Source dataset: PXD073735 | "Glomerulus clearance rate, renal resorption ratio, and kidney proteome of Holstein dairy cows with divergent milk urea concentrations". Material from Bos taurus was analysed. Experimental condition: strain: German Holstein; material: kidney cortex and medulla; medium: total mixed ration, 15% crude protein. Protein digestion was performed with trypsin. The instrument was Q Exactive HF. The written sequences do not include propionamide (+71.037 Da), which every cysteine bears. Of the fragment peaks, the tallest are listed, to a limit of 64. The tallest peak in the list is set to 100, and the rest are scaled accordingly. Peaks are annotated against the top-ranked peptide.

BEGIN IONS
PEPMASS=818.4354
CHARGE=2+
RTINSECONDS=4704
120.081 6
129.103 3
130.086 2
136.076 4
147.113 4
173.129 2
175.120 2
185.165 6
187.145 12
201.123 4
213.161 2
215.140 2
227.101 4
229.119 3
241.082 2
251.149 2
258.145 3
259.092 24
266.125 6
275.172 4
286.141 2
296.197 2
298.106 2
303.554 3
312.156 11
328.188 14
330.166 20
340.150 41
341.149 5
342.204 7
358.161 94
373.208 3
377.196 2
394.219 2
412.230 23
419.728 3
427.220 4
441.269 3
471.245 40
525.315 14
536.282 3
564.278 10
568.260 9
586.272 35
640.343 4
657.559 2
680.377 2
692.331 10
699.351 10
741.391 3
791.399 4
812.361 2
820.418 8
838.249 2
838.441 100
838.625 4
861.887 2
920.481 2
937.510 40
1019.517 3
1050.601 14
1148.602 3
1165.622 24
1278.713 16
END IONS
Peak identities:
147.113  y1 +K
275.172  y2 +Q
412.230  y3 +H
525.315  y4 +I
640.343  y5 +D
741.391  y6 +T
838.441  y7 +P
419.728  y7++
937.510  y8 +V
1050.601  y9 +I
1165.622  y10 +D
1278.713  y11 +L
259.092  b2 +[Formyl]-ET
358.161  b3 +V
471.245  b4 +L
586.272  b5 +D
699.351  b6 +I
129.103  y1-H2O
130.086  y1-NH3
258.145  y2-NH3
394.219  y3-H2O
920.481  y8-NH3
1148.602  y10-NH3
241.082  b2-H2O
340.150  b3-H2O
568.260  b5-H2O
330.166  a3
173.129  TV-CO internal
185.165  VL-CO internal
201.123  TV internal
213.161  VL internal
229.119  LD internal
251.149  IH internal
266.125  HQ internal
328.188  VLD internal
342.204  LDI internal
427.220  PTDI internal
441.269  VLDI internal
564.278  PTDIH internal
Proposed peptide: [Formyl]-ETVLDIVPTDIHQK
Certainty: 0.90
PTMs: formylation on the N-terminus; Calculated mass: 1634.8516 Da; Precursor error: +2.9 ppm; Intensity explained: 86%; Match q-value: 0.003; Source protein: Fructose-1,6-bisphosphatase 1 (FBP1, Q3SZB7); Species: Bos taurus; Measured neutral mass: 1634.856 Da